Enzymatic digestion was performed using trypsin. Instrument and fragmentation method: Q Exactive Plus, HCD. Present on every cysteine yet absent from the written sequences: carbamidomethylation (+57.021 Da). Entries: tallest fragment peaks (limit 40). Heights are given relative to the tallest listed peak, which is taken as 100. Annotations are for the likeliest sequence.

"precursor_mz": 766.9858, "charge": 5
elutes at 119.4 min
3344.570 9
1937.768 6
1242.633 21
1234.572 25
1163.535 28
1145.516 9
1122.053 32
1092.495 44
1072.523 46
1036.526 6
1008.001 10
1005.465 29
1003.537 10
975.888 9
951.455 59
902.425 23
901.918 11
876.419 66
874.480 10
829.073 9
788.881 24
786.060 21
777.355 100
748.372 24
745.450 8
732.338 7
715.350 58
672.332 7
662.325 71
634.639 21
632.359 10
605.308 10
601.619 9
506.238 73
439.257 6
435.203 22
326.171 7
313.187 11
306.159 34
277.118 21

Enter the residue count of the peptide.
36 residues long.

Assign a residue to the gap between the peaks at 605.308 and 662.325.
Measured gap 57.017 versus residue mass 57.021: a match to glycine (G).

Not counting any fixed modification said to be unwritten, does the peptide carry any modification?
No, none to report.

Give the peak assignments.
306.16 y2 | 313.19 AGIA internal | 326.17 PEV internal | 435.20 y3 | 439.26 PEVI internal | 506.24 y4 | 601.62 b16³⁺ | 605.31 y5 | 634.64 b17³⁺ | 662.33 y6 | 672.33 b18³⁺ | 715.35 b19³⁺ | 748.37 b20³⁺ | 777.36 y7 | 786.06 b21³⁺ | 788.88 b14²⁺ | 876.42 y8 | 901.92 b16²⁺ | 902.43 b16²⁺ 13C | 951.46 b17²⁺ | 1005.47 y9 | 1008.00 b18²⁺ | 1072.52 b19²⁺ | 1092.50 y10 | 1122.05 b20²⁺ | 1145.52 y11-H2O | 1163.54 y11 | 1234.57 y12 | 1242.63 b23²⁺

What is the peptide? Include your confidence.
MDHEDTHLGKVEIAPEVIEVIAGIAASEVDGVAEMR
P(correct): 99%

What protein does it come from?
Uncharacterized protein YqhY (yqhY, P54519, Bacillus subtilis), residues 9 to 44.

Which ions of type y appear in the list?
y2, y3, y4, y5, y6, y7, y8, y9, y10, y11 and y12.

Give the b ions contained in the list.
b14, b16, b17, b18, b19, b20, b21 and b23.

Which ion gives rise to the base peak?
m/z: 777.355 | Ion: y7 | Description: the last 7 residues (DGVAEMR), charge 1+